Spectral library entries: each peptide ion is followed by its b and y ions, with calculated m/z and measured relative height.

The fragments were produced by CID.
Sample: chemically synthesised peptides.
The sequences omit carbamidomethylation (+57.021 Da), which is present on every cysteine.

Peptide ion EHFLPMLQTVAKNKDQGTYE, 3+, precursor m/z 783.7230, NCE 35
267.11,200 b2+
414.18,400 b3+
527.26,300 b4+
597.25,400 y5+
598.81,100 b10++
677.34,100 y12++
712.28,100 y6+
741.37,400 y13++
755.35,200 b6+
797.91,100 y14++
863.43,200 y15++
868.44,400 b7+
876.96,300 b15++
911.95,10000 y16++
954.42,300 y8+
968.50,2200 y17++
969.50,1000 b17++
996.50,200 b8+
1020.02,100 b18++
1042.03,5098 y18++
1082.51,100 y9+
1153.55,300 y10+

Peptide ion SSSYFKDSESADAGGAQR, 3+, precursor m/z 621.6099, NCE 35
244.63,317 y5++
280.15,159 y6++
303.18,635 y2+
337.66,317 y7++
373.18,159 y8++
374.21,952 y3+
408.18,159 b7++
416.70,476 y9++
431.24,4443 y4+
488.26,10000 y5+
516.22,635 b9++
524.74,317 y11++
559.29,4126 y6+
572.24,793 b5+
582.25,476 y12++
595.25,2856 b11++
646.30,317 y13++
652.77,5078 b12++
674.32,5239 y7+
688.29,9204 b13++
700.33,317 b6+
716.80,4126 b14++
719.83,952 y14++
745.36,1587 y8+
780.83,1111 b16++
801.36,635 y15++
815.36,159 b7+
832.39,476 y9+
844.88,3015 y16++
1031.43,793 b9+
1118.46,159 b10+
1189.50,159 b11+
1304.53,317 b12+

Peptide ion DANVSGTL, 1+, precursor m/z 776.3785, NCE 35
301.11,1428 b3+
377.20,357 y4+
400.18,4285 b4+
476.27,1071 y5+
487.21,2976 b5+
544.24,1786 b6+
590.31,1190 y6+
645.28,10000 b7+

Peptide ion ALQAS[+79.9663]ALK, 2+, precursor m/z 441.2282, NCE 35
147.11,900 y1+
185.13,2400 b2+
249.62,400 y4++
260.20,700 y2+
285.14,200 y5++
313.19,300 b3+
331.23,200 y3+
349.17,2500 y6++
384.22,1200 b4+
405.71,800 y7++
498.23,100 y4+
551.22,400 b5+
569.27,700 y5+
622.26,900 b6+
697.33,10000 y6+
735.34,1300 b7+

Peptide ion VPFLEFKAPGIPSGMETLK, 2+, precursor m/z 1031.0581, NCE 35
344.20,100 b3+
361.24,200 y3+
457.28,300 b4+
488.26,400 y9++
490.29,200 y4+
543.80,200 b10++
586.32,1300 b5+
621.33,100 y5+
678.35,300 y6+
733.39,1600 b6+
738.40,200 y14++
765.38,200 y7+
786.42,100 b15++
802.92,300 y15++
850.94,500 b16++
859.46,500 y16++
861.49,3000 b7+
862.43,7402 y8+
901.46,200 b17++
932.52,4800 b8+
958.01,500 b18++
975.52,500 y9+
981.52,800 y18++
1086.60,300 b10+
1129.59,10000 y11+
1199.68,3899 b11+
1200.63,8501 y12+
1328.72,1300 y13+
1383.77,100 b13+
1475.79,1000 y14+
1571.83,300 b15+
1604.84,300 y15+
1700.87,200 b16+